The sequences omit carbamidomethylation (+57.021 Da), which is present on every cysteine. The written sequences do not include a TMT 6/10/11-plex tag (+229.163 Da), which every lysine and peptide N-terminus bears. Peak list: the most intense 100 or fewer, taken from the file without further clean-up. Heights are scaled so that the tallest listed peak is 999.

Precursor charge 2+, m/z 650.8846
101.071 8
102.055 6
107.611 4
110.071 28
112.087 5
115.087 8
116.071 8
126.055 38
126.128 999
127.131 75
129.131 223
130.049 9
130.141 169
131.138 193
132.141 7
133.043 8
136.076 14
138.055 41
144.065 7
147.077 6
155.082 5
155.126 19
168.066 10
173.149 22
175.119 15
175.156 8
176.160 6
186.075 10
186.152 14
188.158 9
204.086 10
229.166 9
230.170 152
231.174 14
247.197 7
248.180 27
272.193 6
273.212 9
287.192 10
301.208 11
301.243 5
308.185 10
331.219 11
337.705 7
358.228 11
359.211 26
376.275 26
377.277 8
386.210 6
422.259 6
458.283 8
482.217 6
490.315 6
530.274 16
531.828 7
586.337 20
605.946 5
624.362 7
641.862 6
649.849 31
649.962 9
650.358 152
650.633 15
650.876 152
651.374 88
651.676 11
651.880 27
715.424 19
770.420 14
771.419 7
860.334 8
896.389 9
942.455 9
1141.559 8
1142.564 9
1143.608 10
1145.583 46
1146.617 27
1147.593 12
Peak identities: y1+ 376.275, y2+ 490.315, y4+ 715.424, b1+ 359.211, b2+ 458.283, b3+ 586.337, a1+ 331.219, immonium Q 101.071, immonium E 102.055, intact tag 230.170, reporter ion 126.128, reporter ion 127.131, reporter ion 129.131, reporter ion 130.141, reporter ion 131.138, reporter ion M+1 132.141, intact tag M+1 231.174, y1+ M+1 377.277
Proposed peptides:
1) EVQPQNK: 50%
Neutral mass: 1299.755 Da

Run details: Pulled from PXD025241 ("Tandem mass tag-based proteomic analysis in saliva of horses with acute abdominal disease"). Sample source (organism): Equus caballus. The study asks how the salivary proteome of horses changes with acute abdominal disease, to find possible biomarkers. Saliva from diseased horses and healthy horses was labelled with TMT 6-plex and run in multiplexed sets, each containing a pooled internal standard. Experimental condition: material: saliva; mixed conditions: acute abdominal disease and healthy horses with pooled internal standard. Digestion of the proteins employed trypsin. Mass spectrometer used: Q Exactive Plus.